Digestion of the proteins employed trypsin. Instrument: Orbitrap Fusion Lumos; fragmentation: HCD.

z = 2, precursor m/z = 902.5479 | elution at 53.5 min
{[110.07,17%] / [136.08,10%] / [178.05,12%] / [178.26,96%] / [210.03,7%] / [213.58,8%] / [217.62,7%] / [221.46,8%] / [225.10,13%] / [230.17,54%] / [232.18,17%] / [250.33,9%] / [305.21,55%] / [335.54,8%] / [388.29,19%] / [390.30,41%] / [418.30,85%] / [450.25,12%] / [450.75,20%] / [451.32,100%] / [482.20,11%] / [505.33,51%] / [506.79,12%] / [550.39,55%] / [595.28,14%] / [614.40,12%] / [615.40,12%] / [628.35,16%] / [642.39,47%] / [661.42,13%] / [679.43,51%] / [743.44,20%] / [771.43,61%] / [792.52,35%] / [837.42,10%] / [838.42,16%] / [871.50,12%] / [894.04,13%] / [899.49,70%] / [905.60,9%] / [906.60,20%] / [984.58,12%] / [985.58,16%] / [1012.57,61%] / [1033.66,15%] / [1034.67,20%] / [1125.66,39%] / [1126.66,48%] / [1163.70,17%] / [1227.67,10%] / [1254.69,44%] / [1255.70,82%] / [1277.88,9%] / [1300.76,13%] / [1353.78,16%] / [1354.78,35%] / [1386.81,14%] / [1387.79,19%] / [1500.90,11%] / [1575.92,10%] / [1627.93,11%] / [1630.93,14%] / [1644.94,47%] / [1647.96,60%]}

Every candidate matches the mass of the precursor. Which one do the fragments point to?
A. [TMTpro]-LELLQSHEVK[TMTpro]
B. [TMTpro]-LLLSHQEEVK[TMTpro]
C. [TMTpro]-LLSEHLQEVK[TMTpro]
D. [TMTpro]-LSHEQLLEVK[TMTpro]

The answer is D.

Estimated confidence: 99%
Annotated peaks: immonium H 110.07, int. SH 225.10, whole tag 305.21, a1 390.30, b1 418.30, b5²⁺ 450.25, y1 451.32, int. SHEQ 482.20, b2 505.33, b6²⁺ 506.79, y2 550.39, a3 614.40, b3 642.39, y3-H2O 661.42, y3 679.43, a4 743.44, b4 771.43, y4 792.52, a5 871.50, precursor-NH3²⁺ 894.04, b5 899.49, y5 905.60, a6 984.58, b6 1012.57, y6 1033.66, b7 1125.66, b7 iso1 1126.66, b8 1254.69, b9 1353.78, y9 1386.81